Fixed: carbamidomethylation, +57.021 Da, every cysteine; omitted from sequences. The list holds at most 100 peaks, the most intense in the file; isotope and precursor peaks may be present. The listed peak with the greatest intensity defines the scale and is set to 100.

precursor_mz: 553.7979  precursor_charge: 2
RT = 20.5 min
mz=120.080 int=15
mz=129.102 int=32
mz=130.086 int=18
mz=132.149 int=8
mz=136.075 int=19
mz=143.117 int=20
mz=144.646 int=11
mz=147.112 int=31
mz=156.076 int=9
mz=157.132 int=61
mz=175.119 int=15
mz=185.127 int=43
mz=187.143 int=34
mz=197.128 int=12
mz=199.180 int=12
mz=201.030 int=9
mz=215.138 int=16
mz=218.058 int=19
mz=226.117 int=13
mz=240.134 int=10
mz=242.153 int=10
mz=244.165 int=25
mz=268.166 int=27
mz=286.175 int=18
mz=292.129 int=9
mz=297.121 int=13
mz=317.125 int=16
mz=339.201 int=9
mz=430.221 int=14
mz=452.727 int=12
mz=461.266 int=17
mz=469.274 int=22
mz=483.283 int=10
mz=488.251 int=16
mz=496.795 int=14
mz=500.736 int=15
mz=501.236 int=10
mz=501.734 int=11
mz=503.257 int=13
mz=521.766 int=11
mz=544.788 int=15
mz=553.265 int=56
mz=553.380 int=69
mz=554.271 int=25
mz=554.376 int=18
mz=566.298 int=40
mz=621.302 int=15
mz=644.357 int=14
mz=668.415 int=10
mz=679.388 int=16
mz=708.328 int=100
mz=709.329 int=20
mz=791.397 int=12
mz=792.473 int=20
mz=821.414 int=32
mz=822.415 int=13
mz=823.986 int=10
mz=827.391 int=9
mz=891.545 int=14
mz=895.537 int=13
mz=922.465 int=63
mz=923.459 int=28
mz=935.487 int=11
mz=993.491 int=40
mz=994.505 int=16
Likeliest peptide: IATISCGSAVK (confident, 99%)
Modifications: only the fixed ones | Theoretical neutral mass: 1105.5801 Da | Error: +1.0 ppm | Intensity explained: 48% | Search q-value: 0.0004 | Precursor neutral mass: 1105.581 Da
Assigned peaks:
ion	m/z
y7+	708.33
y9+	922.47
a2+	157.13
b2+	185.13
y10+	993.49
int TI-CO	187.14
y1-H2O+	129.10
y8+	821.41
y1+	147.11
b3-H2O+	268.17
y7+ 13C	709.33
int CG	218.06
y1-NH3+	130.09
b3+	286.18
y5+	461.27
y10-H2O++	488.25
int TI	215.14
prec-H2O++	544.79
y6+	621.30
y8+ 13C	822.42
y9-H2O++	452.73
int TI-H2O	197.13

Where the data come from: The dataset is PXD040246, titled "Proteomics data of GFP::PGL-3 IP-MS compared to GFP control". The sample comes from Caenorhabditis elegans. Recorded for this sample: material: embryos; treatment: heat stress (26 °C); extract: GFP-Trap immunoprecipitation. The proteins had been digested by trypsin. Mass spectrometer Orbitrap Exploris 480, fragmentation HCD.